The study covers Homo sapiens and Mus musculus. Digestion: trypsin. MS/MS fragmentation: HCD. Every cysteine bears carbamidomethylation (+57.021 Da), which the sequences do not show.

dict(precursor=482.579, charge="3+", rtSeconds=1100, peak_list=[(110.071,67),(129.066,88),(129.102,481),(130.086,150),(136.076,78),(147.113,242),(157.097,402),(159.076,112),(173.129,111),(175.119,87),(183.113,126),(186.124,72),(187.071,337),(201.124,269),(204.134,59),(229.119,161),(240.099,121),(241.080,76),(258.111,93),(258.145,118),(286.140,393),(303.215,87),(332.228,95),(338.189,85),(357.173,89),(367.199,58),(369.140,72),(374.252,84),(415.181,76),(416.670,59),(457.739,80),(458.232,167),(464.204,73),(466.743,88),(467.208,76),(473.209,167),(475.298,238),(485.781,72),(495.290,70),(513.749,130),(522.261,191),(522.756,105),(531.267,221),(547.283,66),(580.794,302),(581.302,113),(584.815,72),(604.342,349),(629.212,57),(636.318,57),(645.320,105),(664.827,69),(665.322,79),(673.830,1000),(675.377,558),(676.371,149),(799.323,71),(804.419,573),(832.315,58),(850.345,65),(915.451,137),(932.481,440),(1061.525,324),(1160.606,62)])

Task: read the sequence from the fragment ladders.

A precursor at m/z 482.579 with charge 3+ means a neutral mass of 1444.715 Da.

From a start of water plus a proton (19.018), the y ions read from the C-terminal end:
y1 147.113: +128.095 = K
y2 303.215: +156.102 = R
y3 374.252: +71.037 = A
y4 475.298: +101.046 = T
y5 604.342: +129.044 = E
y6 675.377: +71.035 = A
y7 804.419: +129.042 = E
y8 932.481: +128.062 = Q
y9 1061.525: +129.044 = E
From the final y ion to the full peptide (MH+): 384.20 = an unread stretch

Start at 1.007 (a proton) and follow the b series from the N-terminus:
b(n) 157.097: +156.090 = possibly R, or G + V
b(n) 286.140: +129.043 = E

Between the cleavages of b 286.140 and y 1061.525, by the precursor mass: 99.06 = V

Combined: <156.090>EVEQEAETARK. These steps give only the mass of each gap.

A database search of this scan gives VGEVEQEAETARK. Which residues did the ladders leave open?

156.090 Da is VG, whose residues add up to 156.090.
The peptide's calculated mass is 1444.716 Da.

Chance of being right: 0.99
Peak identities: 147.11 is y1, 303.22 is y2, 374.25 is y3, 475.30 is y4, 604.34 is y5, 675.38 is y6, 338.19 is y6²⁺, 804.42 is y7, 932.48 is y8, 466.74 is y8²⁺, 1061.53 is y9, 531.27 is y9²⁺, 580.79 is y10²⁺, 645.32 is y11²⁺, 673.83 is y12²⁺, 157.10 is b2, 286.14 is b3, 130.09 is y1-NH3, 915.45 is y8-NH3, 457.74 is y8-H2O²⁺, 458.23 is y8-NH3²⁺, 522.26 is y9-H2O²⁺, 522.76 is y9-NH3²⁺, 636.32 is y11-H2O²⁺, 664.83 is y12-H2O²⁺, 665.32 is y12-NH3²⁺, 367.20 is b4-H2O, 129.10 is a2, 258.15 is a3, 159.08 is internal GE-CO, 187.07 is internal GE, 201.12 is internal EV-CO, 229.12 is internal EV, 240.10 is internal EQ-H2O, 258.11 is internal EQ, 415.18 is internal GEVE